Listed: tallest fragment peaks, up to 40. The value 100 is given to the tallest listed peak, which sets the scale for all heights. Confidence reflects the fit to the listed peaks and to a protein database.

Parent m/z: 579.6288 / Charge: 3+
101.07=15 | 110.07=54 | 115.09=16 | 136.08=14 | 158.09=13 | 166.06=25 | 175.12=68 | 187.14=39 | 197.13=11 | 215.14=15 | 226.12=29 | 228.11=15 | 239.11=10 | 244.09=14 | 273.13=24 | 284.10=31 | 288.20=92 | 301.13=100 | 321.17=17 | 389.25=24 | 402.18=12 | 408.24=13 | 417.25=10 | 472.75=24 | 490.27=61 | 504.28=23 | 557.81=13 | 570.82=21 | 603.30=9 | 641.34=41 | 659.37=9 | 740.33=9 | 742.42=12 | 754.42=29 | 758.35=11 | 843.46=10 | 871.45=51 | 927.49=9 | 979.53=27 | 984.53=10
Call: YHTLQDPQLHDTLR
How sure: 99%
Mods: none
Precursor error: +0.2 ppm
Matched intensity: 74%
Backbone bonds with an ion: 9 of 13
Precursor neutral mass: 1735.865 Da
Ion assignments: 101.07: imm Q; 110.07: imm H; 136.08: imm Y; 158.09: y1-17; 175.12: y1; 187.14: internal TL-28; 197.13: internal TL-18; 215.14: internal TL; 226.12: internal PQ; 239.11: internal HT; 244.09: internal QD; 273.13: a2; 288.20: y2; 301.13: b2; 321.17: y5^2; 389.25: y3; 402.18: b3; 490.27: y8^2; 504.28: y4; 603.30: y10-17^2; 641.34: y5; 740.33: b6-18; 754.42: y6; 758.35: b6; 979.53: y8

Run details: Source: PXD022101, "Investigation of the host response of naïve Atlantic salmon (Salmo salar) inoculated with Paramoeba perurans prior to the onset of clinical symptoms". Derived from Salmo salar. Sample conditions: material: blood serum. Protein digestion was performed with trypsin. Mass spectrometer: Q Exactive. Fragmentation method: HCD.